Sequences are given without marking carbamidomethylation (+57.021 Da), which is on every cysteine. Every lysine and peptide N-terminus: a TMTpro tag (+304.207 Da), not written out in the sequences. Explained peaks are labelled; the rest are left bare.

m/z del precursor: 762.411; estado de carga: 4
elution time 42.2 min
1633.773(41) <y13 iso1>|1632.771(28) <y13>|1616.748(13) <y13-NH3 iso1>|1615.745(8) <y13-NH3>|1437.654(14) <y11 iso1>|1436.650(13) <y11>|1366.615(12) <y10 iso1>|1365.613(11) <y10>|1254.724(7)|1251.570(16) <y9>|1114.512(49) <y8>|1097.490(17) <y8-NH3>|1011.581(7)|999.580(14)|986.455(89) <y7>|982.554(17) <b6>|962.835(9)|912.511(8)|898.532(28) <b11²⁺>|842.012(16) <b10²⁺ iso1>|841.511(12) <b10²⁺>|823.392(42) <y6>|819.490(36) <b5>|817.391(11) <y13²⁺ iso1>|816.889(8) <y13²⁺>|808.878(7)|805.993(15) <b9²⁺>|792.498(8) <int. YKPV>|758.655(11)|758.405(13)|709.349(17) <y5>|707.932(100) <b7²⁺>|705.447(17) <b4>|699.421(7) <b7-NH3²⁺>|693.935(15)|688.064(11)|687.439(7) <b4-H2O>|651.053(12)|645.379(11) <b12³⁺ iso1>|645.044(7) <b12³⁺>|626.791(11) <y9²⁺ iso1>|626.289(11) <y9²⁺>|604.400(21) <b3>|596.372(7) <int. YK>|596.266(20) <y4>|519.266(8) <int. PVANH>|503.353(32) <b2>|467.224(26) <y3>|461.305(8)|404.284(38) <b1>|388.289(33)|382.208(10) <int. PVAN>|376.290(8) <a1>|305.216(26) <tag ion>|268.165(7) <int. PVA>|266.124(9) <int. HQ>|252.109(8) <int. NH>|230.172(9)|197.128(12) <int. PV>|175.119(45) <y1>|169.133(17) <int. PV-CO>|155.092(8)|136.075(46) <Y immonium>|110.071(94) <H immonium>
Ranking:
1) VVTTNYKPVANHQYNIEYER, secure, 99%
Modified residues: only the fixed ones | Elemental formula: C125[13C]14H214N32[15N]4O40 | Calculated monoisotopic mass: 3045.6169 Da | Matched intensity: 87% | Bonds covered: 17 of 19 | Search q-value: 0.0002 | Source protein: General transcription factor IIF subunit 2 (GTF2F2, P13984) | Residues: 148-167 | Protein's organism: Homo sapiens | Observed mass: 3045.615 Da | Residues whose order the peaks leave open: P8-V9, Y18-E19

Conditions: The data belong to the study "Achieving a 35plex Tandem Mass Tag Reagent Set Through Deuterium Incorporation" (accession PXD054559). The sample derives from Homo sapiens. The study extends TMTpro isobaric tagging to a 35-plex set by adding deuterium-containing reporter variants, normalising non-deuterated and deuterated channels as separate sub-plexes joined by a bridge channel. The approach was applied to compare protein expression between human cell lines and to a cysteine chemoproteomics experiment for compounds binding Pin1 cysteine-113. Sample conditions: material: cells. The digestion used trypsin. The fragments were produced by HCD.